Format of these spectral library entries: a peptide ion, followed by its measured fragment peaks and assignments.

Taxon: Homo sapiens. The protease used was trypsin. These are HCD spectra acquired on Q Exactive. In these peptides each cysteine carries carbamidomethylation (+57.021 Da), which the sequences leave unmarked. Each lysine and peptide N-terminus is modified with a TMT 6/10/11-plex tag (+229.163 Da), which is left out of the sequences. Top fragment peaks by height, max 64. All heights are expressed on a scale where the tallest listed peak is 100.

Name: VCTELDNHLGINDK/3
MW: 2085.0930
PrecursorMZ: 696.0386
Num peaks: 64
159.113 3
173.149 2
175.119 7
188.159 3
218.056 3
223.156 3 internal HL-CO
224.114 6 internal NH-CO
229.118 3 internal LD
230.170 80 cleaved tag
235.082 8
248.181 24
251.150 7 internal HL
252.109 12 internal NH
301.244 10 a1
313.244 3
322.114 3
329.238 18 b1
350.110 3
365.193 3 internal NHL
376.276 70 y1
435.196 3
473.328 2
489.269 13 b2
491.302 19 y2
513.301 3 y7^2
536.307 3
537.312 4
577.280 36
585.793 20
590.318 11 b3
590.785 6 b8-H2O^2
591.276 8 b8-NH3^2
599.789 27 b8^2
605.345 44 y3
607.330 3
633.820 3
656.331 3 b9^2
676.330 7 b10-NH3^2
684.844 7 b10^2
691.364 8 a4
718.430 11 y4
719.361 41 b4
740.404 4
774.450 7
775.451 97 y5
787.915 7
832.442 19 b5
849.469 3
855.919 3 b13^2
888.535 34 y6
891.471 11
892.471 18
946.470 3
947.469 78 b6
964.497 8
1033.521 13 a7
1044.484 7 b7-NH3
1061.512 100 b7
1181.539 3 b8-NH3
1198.570 2 b8
1435.389 2
1788.410 3
1903.146 2
2111.138 2
Certainty: 0.99

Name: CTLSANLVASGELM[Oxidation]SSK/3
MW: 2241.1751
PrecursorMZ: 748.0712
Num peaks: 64
159.076 4
186.087 7
187.071 4
215.139 6
230.170 39 cleaved tag
248.181 5
262.151 22
273.119 6 internal SAN
274.103 7 internal SGE
331.217 4
337.180 6
346.185 7
359.213 9
372.698 8
373.734 7
376.275 17 y1
390.201 8 b1
429.719 4
438.726 10
442.250 5
463.307 13 y2
473.328 37
491.248 10 b2
495.267 24
510.281 3
532.329 32 y3-H2O
550.341 8 y3
560.328 5
572.397 6
574.317 8
604.333 25 b3
633.376 28 y4-CH4SO
661.371 5
673.352 10 b4-H2O
691.365 27 b4
715.407 47
715.909 68
734.407 3 a5
744.388 5 b5-H2O
746.461 22 y5-CH4SO
762.401 34 b5
802.490 4
848.449 6 a6
858.422 8
860.456 4
875.439 4
875.506 4 y6-CH4SO
876.444 100 b6
914.511 4
932.526 12 y7-CH4SO
957.490 7
958.492 8
961.533 7 a7
989.528 38 b7
1001.547 5
1019.556 16 y8-CH4SO
1071.585 3
1072.585 9
1088.595 11 b8
1090.592 18 y9-CH4SO
1189.660 4 y10-CH4SO
1272.682 4
1273.683 4
1275.685 5
Certainty: 0.90

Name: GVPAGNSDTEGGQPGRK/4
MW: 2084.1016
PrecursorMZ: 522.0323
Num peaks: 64
157.061 4
167.055 4
169.097 3 internal PA
172.071 4 internal GN
199.071 2 internal DT-H2O
203.103 4
217.082 2 internal DT
230.170 25 cleaved tag
242.077 3
242.160 10
243.109 4 internal AGN
245.128 4
248.181 6
287.192 19 b1
299.061 7
300.061 11
301.058 10
315.218 4
335.215 6 y4-NH3^2
343.729 12 y4^2
358.265 31 a2
364.752 4
376.276 19 y1
378.750 3
385.257 4
386.260 100 b2
406.728 3
418.995 5
436.267 7 y6^2
439.245 6
443.271 7
464.779 72 y7^2
471.241 2
483.312 4 b3
500.303 4
516.304 3
520.295 9 y8-H2O^2
526.355 10 a4
529.301 38 y8^2
554.350 33 b4
579.825 48 y9^2
583.376 3 a5
592.349 4
611.371 33 b5
621.375 3
628.334 4 y10-H2O^2
628.831 4 y10-H2O^2 13C
637.337 16 y10^2
640.399 2
669.424 18 y4-NH3
671.847 3 y11-H2O^2
679.384 6
680.853 9 y11^2
685.845 3
686.451 5 y4
703.894 4
704.394 5
708.406 3
725.413 10 b6
771.425 4
774.434 3
808.427 3
927.471 3 b8
1004.525 3
Certainty: 0.99